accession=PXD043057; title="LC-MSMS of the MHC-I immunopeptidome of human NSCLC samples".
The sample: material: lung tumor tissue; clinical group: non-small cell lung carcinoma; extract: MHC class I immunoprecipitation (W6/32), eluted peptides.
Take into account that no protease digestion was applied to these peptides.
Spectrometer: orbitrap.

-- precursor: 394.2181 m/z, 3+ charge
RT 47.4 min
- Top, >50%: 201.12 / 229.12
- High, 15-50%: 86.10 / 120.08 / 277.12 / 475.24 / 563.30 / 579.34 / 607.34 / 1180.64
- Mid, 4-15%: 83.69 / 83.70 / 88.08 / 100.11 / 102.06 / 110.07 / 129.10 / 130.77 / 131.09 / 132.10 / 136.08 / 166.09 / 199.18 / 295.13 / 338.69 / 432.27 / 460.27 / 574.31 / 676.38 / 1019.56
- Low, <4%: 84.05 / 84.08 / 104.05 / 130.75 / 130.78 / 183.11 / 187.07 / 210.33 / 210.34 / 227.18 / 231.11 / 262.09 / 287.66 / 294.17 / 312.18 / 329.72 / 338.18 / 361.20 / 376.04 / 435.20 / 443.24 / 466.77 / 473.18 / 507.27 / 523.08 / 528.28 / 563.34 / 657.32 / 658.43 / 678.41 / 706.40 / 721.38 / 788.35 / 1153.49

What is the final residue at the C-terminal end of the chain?
Tyrosine, written Y.

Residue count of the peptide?
Length: 9 residues.

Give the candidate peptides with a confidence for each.
FRGVFVHRY
Assignment confidence: confident, 99%

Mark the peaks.
338.18 (y2); 475.24 (y3); 574.31 (y4); 287.66 (y4^2+); 721.38 (y5); 361.20 (b3); 460.27 (b4); 607.34 (b5); 706.40 (b6); 443.24 (b4-NH3); 432.27 (a4); 579.34 (a5); 678.41 (a6); 1180.64 (precursor); 110.07 (imm H); 120.08 (imm F); 136.08 (imm Y)